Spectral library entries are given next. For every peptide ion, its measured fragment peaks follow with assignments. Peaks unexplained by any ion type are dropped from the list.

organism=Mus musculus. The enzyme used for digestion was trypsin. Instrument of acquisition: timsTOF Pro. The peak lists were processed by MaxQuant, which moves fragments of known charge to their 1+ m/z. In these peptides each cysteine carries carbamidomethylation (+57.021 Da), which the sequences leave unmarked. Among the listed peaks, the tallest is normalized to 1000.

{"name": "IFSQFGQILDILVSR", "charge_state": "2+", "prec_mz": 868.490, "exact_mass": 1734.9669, "data": [[233.163,151,"a2"],[262.150,251,"y2"],[361.219,153,"y3"],[458.240,162,"b4-18"],[474.302,251,"y4"],[476.253,256,"b4"],[587.388,342,"y5"],[595.324,196,"a5"],[623.317,260,"b5"],[702.414,455,"y6"],[808.394,170,"b7"],[815.495,1000,"y7"],[928.581,546,"y8"],[1056.640,196,"y9"],[1113.660,964,"y10"],[1260.729,535,"y11"],[1370.772,356,"y12-18"],[1475.821,594,"y13"],[1735.971,1000,"parent"]]}
Reliability: 0.99

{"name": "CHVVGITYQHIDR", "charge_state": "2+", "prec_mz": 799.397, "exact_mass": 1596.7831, "data": [[298.095,58,"b2"],[397.164,103,"b3"],[496.234,49,"b4"],[540.288,18,"y4"],[553.255,24,"b5"],[666.336,34,"b6"],[831.406,18,"y6"],[932.456,52,"y7"],[1045.542,13,"y8"],[1102.563,89,"y9"],[1201.629,81,"y10"],[1300.695,38,"y11"],[1437.758,24,"y12"],[1597.786,1000,"parent"]]}
Reliability: 0.99